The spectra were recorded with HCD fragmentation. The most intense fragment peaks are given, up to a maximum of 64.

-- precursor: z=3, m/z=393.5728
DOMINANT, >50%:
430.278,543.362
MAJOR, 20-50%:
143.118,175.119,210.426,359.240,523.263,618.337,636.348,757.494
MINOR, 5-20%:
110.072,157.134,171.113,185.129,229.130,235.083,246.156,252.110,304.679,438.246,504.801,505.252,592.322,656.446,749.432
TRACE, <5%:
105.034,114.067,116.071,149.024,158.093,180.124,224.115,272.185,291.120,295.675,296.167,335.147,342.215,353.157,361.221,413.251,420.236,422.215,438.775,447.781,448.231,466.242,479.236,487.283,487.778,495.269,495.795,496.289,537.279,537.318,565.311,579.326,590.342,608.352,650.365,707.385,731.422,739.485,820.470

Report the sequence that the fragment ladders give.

The precursor ion (m/z 393.5728, charge 3+) has a neutral mass of 1177.697 Da.

Starting from water plus a proton (19.018), the y series reads from the C-terminus:
y1 175.119: +156.101 = R
y2 246.156: +71.037 = A
y3 359.240: +113.084 = L/I
y4 430.278: +71.038 = A
y5 543.362: +113.084 = L/I
y6 656.446: +113.084 = L/I
y7 757.494: +101.048 = T
Beyond the last y ion, up to the whole peptide (MH+): 421.21 = residues left unassigned

b ladder from the N-terminus, baseline proton = 1.007:
b2 171.113: +170.106 = possibly A + V, or G + L/I (order not shown)
b4 422.215: +251.102 = possibly H + N (order not shown)
b5 523.263: +101.048 = T
b6 636.348: +113.085 = L/I
b7 749.432: +113.084 = L/I
b8 820.470: +71.038 = A
(MH+ - H2O) less the final b ion: 340.22 = residues left unassigned

What the steps support is [170.106 Da][251.102 Da]TLLALAR; they leave the rest open. Read L as L or I.

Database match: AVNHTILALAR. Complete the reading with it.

Gap 170.106 -> AV (170.106)
Gap 251.102 -> NH (251.102)
Whole peptide: calculated 1177.693 Da, measured 1177.697.

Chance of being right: 99%
Interpreted peaks: y4 = 430.278; y5 = 543.362; y3 = 359.240; a2 = 143.118; y7 = 757.494; b6 = 636.348; y1 = 175.119; b5 = 523.263; b6-H2O = 618.337; y2 = 246.156; NH internal = 252.110; LA-CO internal = 157.134; b2 = 171.113; b5-H2O = 505.252; LA internal = 185.129; y6 = 656.446; b7 = 749.432; H immonium = 110.072; y2-NH3 = 229.130; y9++ = 504.801; y1-NH3 = 158.093; NHT internal = 353.157; b4 = 422.215; y9-H2O++ = 495.795; y8-H2O++ = 438.775; a6 = 608.352; NHT-H2O internal = 335.147; NH-CO internal = 224.115; y7-H2O = 739.485; y3++ = 180.124; y8++ = 447.781; y3-NH3 = 342.215; NHTI internal = 466.242; b8 = 820.470; y4-NH3 = 413.251; a5 = 495.269; y5++ = 272.185; y9-NH3++ = 496.289; b7-H2O = 731.422